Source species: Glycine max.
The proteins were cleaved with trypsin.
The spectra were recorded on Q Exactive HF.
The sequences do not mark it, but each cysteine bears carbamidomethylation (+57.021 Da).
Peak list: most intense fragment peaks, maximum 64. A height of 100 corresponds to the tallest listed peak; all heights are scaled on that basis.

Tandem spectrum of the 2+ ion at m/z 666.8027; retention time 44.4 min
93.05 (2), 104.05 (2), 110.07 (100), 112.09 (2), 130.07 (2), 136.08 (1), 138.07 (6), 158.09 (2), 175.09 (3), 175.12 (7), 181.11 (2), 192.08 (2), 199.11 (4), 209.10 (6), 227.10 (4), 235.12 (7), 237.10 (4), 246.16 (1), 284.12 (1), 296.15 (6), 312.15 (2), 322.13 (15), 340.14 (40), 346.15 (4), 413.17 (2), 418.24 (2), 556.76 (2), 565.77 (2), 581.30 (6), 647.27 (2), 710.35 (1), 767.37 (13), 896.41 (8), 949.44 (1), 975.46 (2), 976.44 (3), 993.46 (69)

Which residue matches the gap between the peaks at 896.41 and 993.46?
With a residue mass of 97.05, proline (P) matches the gap of 97.05.

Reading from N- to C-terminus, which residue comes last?
Arginine [R].

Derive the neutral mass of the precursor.
The expression (m/z − 1.00728) × 2 evaluates to 1331.591 Da.

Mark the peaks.
m/z 175.12: y1
m/z 246.16: y2
m/z 418.24: y4
m/z 581.30: y5
m/z 710.35: y6
m/z 767.37: y7
m/z 896.41: y8
m/z 993.46: y9
m/z 565.77: y10²⁺
m/z 340.14: b3
m/z 158.09: y1-NH3
m/z 975.46: y9-H2O
m/z 976.44: y9-NH3
m/z 556.76: y10-H2O²⁺
m/z 322.13: b3-H2O
m/z 175.09: a2
m/z 312.15: a3
m/z 181.11: internal AH-CO
m/z 199.11: internal PE-CO
m/z 209.10: internal AH
m/z 227.10: internal PE
m/z 235.12: internal HP
m/z 284.12: internal PEG
m/z 413.17: internal PEGE
m/z 647.27: internal PEGEYA
m/z 104.05: immonium M
m/z 110.07: immonium H
m/z 112.09: immonium R-NH3
m/z 136.08: immonium Y

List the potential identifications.
MAHPEGEYATAR, probability 99%